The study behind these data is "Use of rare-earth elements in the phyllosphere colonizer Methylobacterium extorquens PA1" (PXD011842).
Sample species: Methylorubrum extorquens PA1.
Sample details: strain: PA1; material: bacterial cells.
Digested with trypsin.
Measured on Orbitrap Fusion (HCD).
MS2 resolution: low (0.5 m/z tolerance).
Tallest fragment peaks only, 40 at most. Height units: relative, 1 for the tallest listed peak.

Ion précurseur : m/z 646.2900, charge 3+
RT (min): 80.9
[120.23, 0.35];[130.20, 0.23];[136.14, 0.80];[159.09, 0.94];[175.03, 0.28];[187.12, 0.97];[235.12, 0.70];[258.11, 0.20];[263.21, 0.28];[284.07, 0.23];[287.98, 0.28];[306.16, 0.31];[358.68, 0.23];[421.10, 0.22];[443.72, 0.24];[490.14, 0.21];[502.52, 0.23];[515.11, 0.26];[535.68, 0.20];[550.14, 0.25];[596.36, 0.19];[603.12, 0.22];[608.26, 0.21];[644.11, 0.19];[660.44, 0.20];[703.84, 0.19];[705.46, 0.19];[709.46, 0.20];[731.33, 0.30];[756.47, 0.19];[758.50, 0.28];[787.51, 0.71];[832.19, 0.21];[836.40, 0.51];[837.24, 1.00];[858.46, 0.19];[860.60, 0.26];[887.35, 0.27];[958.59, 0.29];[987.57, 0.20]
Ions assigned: y1+ +R 175.03, y6+ 758.50, y7+ +E 887.35, y8+ +A 958.59, y9++ +A 515.11, y11++ +AW 644.11, y12++ +M 709.46, b9++ 490.14, b3-H2O+ 284.07, a2+ 187.12, y10++ or y16+++ 608.26, imm(F) 120.23, imm(W) 159.09
Peptide matches:
- DVSAFMAWAAEPHM(ox)MAR | 60%
- DVSAFMAWAAEPHMM(ox)AR | 35%